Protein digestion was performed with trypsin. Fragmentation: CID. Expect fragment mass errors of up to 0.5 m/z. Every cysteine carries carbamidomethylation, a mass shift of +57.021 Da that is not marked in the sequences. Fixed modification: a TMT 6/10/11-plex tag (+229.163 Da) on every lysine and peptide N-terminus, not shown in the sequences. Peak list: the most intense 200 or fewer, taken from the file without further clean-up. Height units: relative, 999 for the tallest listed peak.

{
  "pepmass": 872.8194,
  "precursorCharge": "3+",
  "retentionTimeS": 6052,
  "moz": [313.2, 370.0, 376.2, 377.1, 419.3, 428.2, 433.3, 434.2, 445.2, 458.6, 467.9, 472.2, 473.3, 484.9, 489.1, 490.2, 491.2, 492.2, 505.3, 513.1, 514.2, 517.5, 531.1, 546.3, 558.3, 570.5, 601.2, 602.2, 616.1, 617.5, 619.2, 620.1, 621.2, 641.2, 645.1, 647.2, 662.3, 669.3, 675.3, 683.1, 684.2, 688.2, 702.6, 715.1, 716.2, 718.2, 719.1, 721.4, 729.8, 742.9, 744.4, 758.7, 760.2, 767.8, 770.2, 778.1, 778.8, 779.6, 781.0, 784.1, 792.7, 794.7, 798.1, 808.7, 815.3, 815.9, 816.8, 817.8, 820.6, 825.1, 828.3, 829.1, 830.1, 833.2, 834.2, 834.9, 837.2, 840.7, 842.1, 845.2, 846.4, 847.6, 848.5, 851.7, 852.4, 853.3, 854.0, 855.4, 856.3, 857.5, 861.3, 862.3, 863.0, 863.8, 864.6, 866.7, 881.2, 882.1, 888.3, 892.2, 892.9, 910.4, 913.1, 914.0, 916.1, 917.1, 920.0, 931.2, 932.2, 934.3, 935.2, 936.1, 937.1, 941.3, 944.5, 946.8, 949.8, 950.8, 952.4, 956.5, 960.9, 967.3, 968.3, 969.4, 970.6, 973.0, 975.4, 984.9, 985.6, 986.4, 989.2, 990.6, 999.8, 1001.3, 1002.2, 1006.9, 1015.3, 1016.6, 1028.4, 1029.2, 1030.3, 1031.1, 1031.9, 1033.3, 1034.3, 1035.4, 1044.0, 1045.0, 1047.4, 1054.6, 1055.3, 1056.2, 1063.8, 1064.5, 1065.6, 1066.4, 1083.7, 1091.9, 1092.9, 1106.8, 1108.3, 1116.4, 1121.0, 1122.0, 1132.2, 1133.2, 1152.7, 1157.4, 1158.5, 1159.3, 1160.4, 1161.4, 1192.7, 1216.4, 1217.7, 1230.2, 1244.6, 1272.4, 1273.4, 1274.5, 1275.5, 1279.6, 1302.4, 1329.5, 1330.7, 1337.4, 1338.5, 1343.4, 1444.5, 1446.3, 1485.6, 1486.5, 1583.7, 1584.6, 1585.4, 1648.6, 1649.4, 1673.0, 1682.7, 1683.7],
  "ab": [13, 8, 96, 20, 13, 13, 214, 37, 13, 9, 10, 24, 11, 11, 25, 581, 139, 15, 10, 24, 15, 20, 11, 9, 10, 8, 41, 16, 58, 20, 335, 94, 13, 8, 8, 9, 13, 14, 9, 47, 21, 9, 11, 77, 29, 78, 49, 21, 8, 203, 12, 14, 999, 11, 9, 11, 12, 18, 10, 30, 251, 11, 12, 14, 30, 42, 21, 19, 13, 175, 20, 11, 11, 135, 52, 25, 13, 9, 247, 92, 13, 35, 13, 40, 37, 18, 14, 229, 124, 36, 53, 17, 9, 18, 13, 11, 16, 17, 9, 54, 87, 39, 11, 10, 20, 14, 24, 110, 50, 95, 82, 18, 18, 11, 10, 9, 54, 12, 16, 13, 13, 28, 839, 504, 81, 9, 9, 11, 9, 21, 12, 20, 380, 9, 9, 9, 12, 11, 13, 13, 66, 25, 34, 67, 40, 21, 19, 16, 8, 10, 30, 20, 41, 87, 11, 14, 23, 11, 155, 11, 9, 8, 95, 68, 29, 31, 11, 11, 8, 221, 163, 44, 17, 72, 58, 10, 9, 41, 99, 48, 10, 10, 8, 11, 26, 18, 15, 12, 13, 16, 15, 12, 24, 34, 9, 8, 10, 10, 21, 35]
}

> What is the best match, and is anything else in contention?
{"PWGITALPSGQFVVTDVEGGK": "confident, 99%"}

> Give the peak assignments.
- 968.3: b7
- 490.2: y3
- 969.4: b7 M+1
- 999.8: b17^2
- 619.2: y4
- 792.7: b13^2
- 842.1: b14^2
- 855.4: b6
- 433.3: y2
- 742.9: b12^2
- 825.1: y14^2
- 1092.9: b19^2
- 491.2: y3 M+1
- 833.2: y6
- 856.3: b6 M+1
- 376.2: y1
- 934.3: y7
- 1121.0: b20^2
- 620.1: y4 M+1
- 1064.5: b18^2
- 892.9: b15^2
- 718.2: y5
- 1033.3: y8
- 949.8: b16^2
- 834.2: y6 M+1
- 683.1: b4
- 601.2: y4-H2O
- 1034.3: y8 M+1
- 434.2: y2 M+1
- 815.3: y6-H2O
- 513.1: b2
- 1583.7: b13
- 472.2: y3-H2O
- 684.2: b4 M+1
- 1682.7: b14
- 377.1: y1 M+1
- 602.2: y4-H2O M+1

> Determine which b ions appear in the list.
b2, b4, b6, b7, b12, b13, b14, b15, b16, b17, b18, b19 and b20.